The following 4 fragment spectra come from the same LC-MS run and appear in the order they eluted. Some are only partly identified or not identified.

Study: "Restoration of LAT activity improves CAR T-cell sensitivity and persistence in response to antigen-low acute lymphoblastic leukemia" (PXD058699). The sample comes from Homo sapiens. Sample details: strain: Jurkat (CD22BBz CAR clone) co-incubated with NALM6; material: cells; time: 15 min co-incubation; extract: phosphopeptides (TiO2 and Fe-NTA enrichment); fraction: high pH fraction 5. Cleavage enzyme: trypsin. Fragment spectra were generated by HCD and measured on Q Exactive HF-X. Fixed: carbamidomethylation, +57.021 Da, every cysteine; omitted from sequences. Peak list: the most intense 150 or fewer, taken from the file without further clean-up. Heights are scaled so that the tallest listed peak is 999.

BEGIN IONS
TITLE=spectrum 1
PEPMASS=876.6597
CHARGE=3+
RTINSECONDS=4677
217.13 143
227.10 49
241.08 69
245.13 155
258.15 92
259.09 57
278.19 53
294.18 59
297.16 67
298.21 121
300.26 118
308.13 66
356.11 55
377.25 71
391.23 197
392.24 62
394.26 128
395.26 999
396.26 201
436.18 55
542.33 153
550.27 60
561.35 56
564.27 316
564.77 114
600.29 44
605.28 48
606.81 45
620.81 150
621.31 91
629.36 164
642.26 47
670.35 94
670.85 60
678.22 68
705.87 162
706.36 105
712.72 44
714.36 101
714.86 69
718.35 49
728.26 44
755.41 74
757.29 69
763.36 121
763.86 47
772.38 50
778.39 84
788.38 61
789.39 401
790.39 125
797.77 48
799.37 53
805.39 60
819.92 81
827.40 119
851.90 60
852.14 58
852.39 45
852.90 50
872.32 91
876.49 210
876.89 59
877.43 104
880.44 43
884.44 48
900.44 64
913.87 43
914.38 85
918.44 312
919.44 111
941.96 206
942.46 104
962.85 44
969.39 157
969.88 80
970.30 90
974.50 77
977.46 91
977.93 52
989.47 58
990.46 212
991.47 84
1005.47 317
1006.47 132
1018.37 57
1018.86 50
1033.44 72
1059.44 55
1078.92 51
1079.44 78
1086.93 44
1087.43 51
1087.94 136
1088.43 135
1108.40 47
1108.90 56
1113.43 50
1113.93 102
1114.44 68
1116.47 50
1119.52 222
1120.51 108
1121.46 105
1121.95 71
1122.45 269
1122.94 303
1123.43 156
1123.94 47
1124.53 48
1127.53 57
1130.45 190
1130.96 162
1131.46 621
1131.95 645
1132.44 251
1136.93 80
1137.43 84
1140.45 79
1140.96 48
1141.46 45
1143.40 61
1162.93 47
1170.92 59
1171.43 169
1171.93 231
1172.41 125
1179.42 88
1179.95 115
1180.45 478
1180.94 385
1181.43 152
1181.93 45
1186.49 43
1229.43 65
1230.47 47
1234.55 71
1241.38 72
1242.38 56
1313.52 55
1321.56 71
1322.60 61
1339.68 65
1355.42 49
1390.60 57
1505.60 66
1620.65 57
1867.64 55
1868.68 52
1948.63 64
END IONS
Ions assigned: y2 +FK(+4.03) 298.21 | y3 +P 395.26 | y4 +F 542.33 | y5 +S 629.36 | y6 +C 789.39 | y7 +E 918.44 | y8 +S 1005.47 | y9 +N 1119.52 | y10 +D 1234.55 | y11 +S 1321.56 | y20 2+ 1229.43 | b3 +AVS 258.15 | y3-H2O 377.25 | y12-H3PO4 1390.60 | y13-H3PO4 1505.60 | y14-H3PO4 1620.65 | y16-H3PO4 2+ 962.85 | y19-H3PO4 2+ 1136.93 | y20-H3PO4 2+ 1180.45 | b4-H2O 297.16 | int. SGY 308.13 | int. SGYQ 436.18 | y3 isotope 396.26 | y6 isotope 790.39 | y7 isotope 919.44 | y8 isotope 1006.47 | y19-H3PO4 2+ isotope 1137.43 | y20-H3PO4 2+ isotope 1180.94
Peptide matches:
#1 AVSGYQS(+79.97)HDDS(+79.97)SDNSECSFPFK(+4.03) (toss-up)
#2 AVSGYQS(+79.97)HDDSS(+79.97)DNSECSFPFK(+4.03) (long shot)
#3 AVSGY(+79.97)QSHDDS(+79.97)SDNSECSFPFK(+4.03) (long shot)
The peaks do not settle the modification site.

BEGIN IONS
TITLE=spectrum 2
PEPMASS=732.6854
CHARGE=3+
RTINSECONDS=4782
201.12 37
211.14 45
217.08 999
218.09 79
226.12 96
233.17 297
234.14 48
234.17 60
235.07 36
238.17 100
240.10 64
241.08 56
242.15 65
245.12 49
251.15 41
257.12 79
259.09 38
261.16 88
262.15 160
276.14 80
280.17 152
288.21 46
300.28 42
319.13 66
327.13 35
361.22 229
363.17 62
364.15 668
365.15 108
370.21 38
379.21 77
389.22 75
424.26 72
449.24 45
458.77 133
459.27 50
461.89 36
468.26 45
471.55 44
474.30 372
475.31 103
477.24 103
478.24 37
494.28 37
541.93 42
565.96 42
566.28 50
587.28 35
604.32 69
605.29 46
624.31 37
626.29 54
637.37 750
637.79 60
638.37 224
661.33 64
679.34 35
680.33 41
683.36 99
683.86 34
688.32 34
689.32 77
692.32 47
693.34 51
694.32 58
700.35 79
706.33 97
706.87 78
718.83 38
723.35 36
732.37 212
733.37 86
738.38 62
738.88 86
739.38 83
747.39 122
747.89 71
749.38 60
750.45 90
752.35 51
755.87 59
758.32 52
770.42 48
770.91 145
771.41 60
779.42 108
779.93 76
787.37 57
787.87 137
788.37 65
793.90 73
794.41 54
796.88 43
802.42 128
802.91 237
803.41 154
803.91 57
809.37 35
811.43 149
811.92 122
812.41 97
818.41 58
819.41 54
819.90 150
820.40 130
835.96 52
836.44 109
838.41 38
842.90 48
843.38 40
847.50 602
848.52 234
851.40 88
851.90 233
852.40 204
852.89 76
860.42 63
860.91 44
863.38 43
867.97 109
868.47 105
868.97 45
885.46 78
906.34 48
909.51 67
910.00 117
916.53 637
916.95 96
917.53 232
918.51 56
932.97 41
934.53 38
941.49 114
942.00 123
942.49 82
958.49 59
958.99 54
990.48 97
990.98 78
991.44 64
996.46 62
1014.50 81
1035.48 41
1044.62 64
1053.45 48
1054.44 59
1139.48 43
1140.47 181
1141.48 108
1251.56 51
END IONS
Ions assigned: y2 +SR 262.15 | y3 +V 361.22 | y4 +L 474.30 | y5 +Y 637.37 | y6 +L 750.45 | y7 +P 847.50 | y7 2+ 424.26 | y8 +S(+79.97) 1014.50 | y14 2+ 860.42 | y15 2+ +I 916.95 | y16 2+ +F 990.48 | b2 +SE 217.08 | b3 +F 364.15 | b4 +I 477.24 | b5 +Q 605.29 | b9 1054.44 | y2-NH3 245.12 | y8-H3PO4 916.53 | y8-H3PO4 2+ 458.77 | y9-H3PO4 1044.62 | y11-NH3 2+ 680.33 | y12-H3PO4 2+ 683.36 | y12-H2O 2+ 723.35 | y13-H3PO4 2+ 747.39 | y13-H2O 2+ 787.37 | y13-NH3 2+ 787.87 | y14-H3PO4 2+ 811.43 | y14-H2O 2+ 851.40 | y14-NH3 2+ 851.90 | y15-H3PO4 2+ 867.97 | y16-H3PO4 2+ 941.49 | y16-CH4SO 2+ 958.49 | b5-H2O 587.28 | b11-H3PO4 1251.56 | b11-H3PO4 2+ 626.29 | a4 449.24 | int. PL 211.14 | int. FI-CO 233.17 | int. SM(+15.99) 235.07 | int. QQ 257.12 | int. FI 261.16 | int. M(+15.99)K 276.14 | int. SM(+15.99)K 363.17 | int. IQQ 370.21 | int. FIQ 389.22 | b2 isotope 218.09 | int. FI-CO isotope 234.17 | b3 isotope 365.15 | y8-H3PO4 2+ isotope 459.27 | y4 isotope 475.31 | b4 isotope 478.24 | y5 isotope 638.37 | y12-H3PO4 2+ isotope 683.86 | y13-NH3 2+ isotope 788.37 | y14-H3PO4 2+ isotope 811.92 | y14-NH3 2+ isotope 852.40 | y14 2+ isotope 860.91 | y15-H3PO4 2+ isotope 868.47 | y15-H3PO4 2+ 2nd isotope 868.97 | y8-H3PO4 isotope 917.53 | y16-CH4SO 2+ isotope 958.99 | y16 2+ isotope 990.98
Peptide matches:
#1 SEFIQQSSM(+15.99)KS(+79.97)PLYLVSR (near certain)
Mods: oxidation on M9 and phosphorylation on S11 | Monoisotopic mass: 2195.0334 Da | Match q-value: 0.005 | Residues the ladder does not order: S1-E2, Q6-M9, S17-R18

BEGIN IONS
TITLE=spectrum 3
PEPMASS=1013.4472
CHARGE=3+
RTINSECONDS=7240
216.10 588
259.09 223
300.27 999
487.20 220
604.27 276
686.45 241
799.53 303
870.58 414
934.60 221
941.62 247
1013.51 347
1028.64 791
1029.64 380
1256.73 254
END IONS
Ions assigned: y6 686.45 | y7 +L 799.53 | y8 +A 870.58 | y9 +A 941.62 | y10 +S 1028.64 | y12 +EV 1256.73 | b2 +SQ 216.10 | b6 604.27 | b5-H2O 487.20 | int. EE 259.09 | y10 isotope 1029.64
Peptide matches:
#1 SQASMVINS(+79.97)DT(+79.97)DDEEEVSAALTLAHLK(+4.03) (toss-up)
#2 SQAS(+79.97)MVINS(+79.97)DTDDEEEVSAALTLAHLK(+4.03) (long shot)
#3 SQAS(+79.97)MVINSDT(+79.97)DDEEEVSAALTLAHLK(+4.03) (long shot)
The peaks do not settle the modification site.

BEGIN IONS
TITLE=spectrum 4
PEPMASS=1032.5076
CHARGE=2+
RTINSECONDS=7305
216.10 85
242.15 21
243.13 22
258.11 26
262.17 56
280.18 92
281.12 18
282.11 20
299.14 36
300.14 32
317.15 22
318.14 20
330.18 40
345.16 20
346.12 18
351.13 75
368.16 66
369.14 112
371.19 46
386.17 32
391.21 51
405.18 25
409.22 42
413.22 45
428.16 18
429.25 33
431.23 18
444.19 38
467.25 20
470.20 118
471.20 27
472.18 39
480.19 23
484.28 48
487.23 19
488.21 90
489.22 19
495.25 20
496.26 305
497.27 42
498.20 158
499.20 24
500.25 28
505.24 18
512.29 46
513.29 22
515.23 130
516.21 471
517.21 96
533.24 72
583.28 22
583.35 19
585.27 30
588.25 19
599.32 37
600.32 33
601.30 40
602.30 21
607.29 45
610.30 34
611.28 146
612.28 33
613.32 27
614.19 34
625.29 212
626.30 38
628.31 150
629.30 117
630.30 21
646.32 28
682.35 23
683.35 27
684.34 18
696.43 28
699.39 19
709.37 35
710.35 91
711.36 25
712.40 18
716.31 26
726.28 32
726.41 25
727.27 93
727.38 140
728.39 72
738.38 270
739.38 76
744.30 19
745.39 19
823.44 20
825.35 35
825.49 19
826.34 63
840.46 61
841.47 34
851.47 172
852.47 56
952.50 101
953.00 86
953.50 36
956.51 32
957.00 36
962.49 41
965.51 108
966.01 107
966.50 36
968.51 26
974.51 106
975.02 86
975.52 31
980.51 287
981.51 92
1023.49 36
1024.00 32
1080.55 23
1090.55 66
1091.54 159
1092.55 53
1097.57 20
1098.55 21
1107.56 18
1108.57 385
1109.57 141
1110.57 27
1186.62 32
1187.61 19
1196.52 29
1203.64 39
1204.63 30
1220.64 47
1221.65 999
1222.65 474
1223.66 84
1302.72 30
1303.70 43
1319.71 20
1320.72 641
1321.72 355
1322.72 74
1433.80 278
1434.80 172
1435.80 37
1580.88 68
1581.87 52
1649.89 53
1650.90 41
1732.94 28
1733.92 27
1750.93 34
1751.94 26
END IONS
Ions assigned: y2 +EK(+4.03) 280.18 | y3 +E 409.22 | y4 +S 496.26 | y5 +E 625.29 | y6 +L 738.38 | y7 +I 851.47 | y8 +E 980.51 | y9 +Q 1108.57 | y10 +L 1221.65 | y11 +V 1320.72 | y12 +L 1433.80 | y13 +F 1580.88 | b2 +QS 216.10 | b3 +T 317.15 | b6 +S(+79.97)FL 744.30 | y2-H2O 262.17 | y3-H2O 391.21 | y5-H2O 607.29 | y8-H2O 962.49 | y9-H2O 1090.55 | y9-NH3 1091.54 | y10-H2O 1203.64 | y11-NH3 1303.70 | y14-H3PO4 1649.89 | y15-H3PO4 1750.93 | b3-H2O 299.14 | b4-H3PO4 386.17 | b5-H3PO4 533.24 | b5-NH3 614.19 | b6-H3PO4 646.32 | b6-H2O 726.28 | b6-NH3 727.27 | b7-H3PO4 745.39 | b7-H2O 825.35 | b7-NH3 826.34 | b10-NH3 1196.52 | a6 716.31 | precursor-H2O 2+ 1023.49 | int. LQ 242.15 | int. EI 243.13 | int. QE 258.11 | int. ESE 346.12 | int. LQE 371.19 | int. S(+79.97)FL 428.16 | int. LQEI 484.28 | y5 isotope 626.30 | y6 isotope 739.38 | y7 isotope 852.47 | y8 isotope 981.51 | precursor-H2O 2+ isotope 1024.00 | y9-NH3 isotope 1092.55 | y9 isotope 1109.57 | y9 2nd isotope 1110.57 | y10 isotope 1222.65 | y10 2nd isotope 1223.66 | y11 isotope 1321.72 | y11 2nd isotope 1322.72 | y12 isotope 1434.80 | y12 2nd isotope 1435.80 | y14-H3PO4 isotope 1650.90 | y15-H3PO4 isotope 1751.94
Peptide matches:
#1 QSTS(+79.97)FLVLQEILESEEK(+4.03) (near certain)
Mods: phosphorylation on S4 and a SILAC label on K17 | Monoisotopic mass: 2063.0013 Da | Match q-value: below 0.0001 | Residues the ladder does not order: Q1-S2, E16-K17